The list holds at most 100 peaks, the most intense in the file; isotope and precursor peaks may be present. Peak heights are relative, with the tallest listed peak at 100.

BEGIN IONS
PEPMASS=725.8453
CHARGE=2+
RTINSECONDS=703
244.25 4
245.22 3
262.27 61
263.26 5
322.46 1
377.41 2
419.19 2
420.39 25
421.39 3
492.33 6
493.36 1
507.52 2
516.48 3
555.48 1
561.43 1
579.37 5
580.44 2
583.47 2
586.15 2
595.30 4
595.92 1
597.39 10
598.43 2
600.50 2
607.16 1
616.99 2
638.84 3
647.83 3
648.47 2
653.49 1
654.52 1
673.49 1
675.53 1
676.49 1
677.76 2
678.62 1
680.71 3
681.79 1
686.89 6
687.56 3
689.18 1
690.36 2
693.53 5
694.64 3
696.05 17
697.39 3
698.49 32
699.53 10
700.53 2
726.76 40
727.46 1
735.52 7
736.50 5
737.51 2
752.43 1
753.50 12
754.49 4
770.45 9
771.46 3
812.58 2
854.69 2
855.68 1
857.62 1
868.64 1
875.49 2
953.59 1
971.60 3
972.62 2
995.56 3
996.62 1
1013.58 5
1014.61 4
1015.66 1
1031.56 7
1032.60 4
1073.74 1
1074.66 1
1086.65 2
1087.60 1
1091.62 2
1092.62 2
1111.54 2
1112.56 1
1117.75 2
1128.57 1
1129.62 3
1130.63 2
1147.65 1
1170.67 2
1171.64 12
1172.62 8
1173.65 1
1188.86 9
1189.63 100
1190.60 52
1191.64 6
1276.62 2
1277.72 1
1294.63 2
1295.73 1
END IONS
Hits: {"[+304.2054]-DYDRGYDSR": "99%"}
PTMs: an iTRAQ 8-plex tag on the N-terminus
Molecular formula: C54[13C]7H91N18[15N]O22
Cleavages seen: 4 of 8
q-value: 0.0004
Protein match: Eukaryotic translation initiation factor 4B (Eif4b, Q5RKG9)
Measured neutral mass: 1449.676 Da
Peak identities: y2-H2O 244.25, y2 262.27, b1 420.39, b1 isotope 421.39, y8++ 516.48, y5-H2O 579.37, y5-H2O isotope 580.44, y5 597.39, y5 isotope 598.43, b3 698.49, b3 isotope 699.53, y6-H2O 735.52, y6 753.50, y6 isotope 754.49, b4 854.69, b4 isotope 855.68, y8-H2O 1013.58, y8 1031.56, y8 isotope 1032.60, b7-H2O 1171.64, b7 1189.63, b7 isotope 1190.60

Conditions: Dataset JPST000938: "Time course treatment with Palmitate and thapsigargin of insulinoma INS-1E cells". Origin (species): Rattus rattus. Recorded for this sample: material: INS-1E insulinoma cells; strain: INS-1E. Protease used: trypsin. Instrument and fragmentation method: LTQ Orbitrap Velos, CID. Fragments were measured at unit resolution, so match them within 0.5 m/z.